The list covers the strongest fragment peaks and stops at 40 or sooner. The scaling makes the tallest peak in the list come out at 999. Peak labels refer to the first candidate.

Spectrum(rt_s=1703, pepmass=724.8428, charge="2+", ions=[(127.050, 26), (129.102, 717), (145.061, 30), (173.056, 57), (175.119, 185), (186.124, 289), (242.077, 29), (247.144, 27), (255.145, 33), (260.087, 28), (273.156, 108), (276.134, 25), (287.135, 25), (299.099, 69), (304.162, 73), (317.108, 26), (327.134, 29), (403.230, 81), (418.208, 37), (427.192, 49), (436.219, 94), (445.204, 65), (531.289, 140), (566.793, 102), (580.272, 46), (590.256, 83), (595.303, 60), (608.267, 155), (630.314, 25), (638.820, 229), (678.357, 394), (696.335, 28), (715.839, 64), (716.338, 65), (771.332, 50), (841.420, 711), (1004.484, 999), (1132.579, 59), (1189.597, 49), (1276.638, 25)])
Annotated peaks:
* 175.12 = y1
* 304.16 = y2
* 403.23 = y3
* 531.29 = y4
* 678.36 = y5
* 841.42 = y6
* 1004.48 = y7
* 1132.58 = y8
* 566.79 = y8^2+
* 1189.60 = y9
* 595.30 = y9^2+
* 1276.64 = y10
* 638.82 = y10^2+
* 696.34 = y11^2+
* 173.06 = b2
* 260.09 = b3
* 317.11 = b4
* 445.20 = b5
* 608.27 = b6
* 771.33 = b7
* 287.14 = y2-17
* 242.08 = b3-18
* 299.10 = b4-18
* 427.19 = b5-18
* 590.26 = b6-18
* 145.06 = a2
* 580.27 = a6
* 715.84 = p-18^2+
* 186.12 = internal-GK
* 255.15 = internal-SGK-18
* 273.16 = internal-SGK
* 276.13 = internal-FQ
* 327.13 = internal-YY
* 436.22 = internal-SGKY
* 716.34 = p-18^2+ M+1
Rank 1: GDSGKYYFQVER
Assignment confidence: 0.99
Other possibilities: -
Modified residues: none
Elemental formula: C65H93N17O21
Share of listed intensity explained: 85%
Cleavages seen: 11 of 11
Measured neutral mass: 1447.671 Da
Stretches of unproven order: none

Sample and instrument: Sample conditions: run type: standard. The method of fragmentation was HCD. Material: synthetic peptides.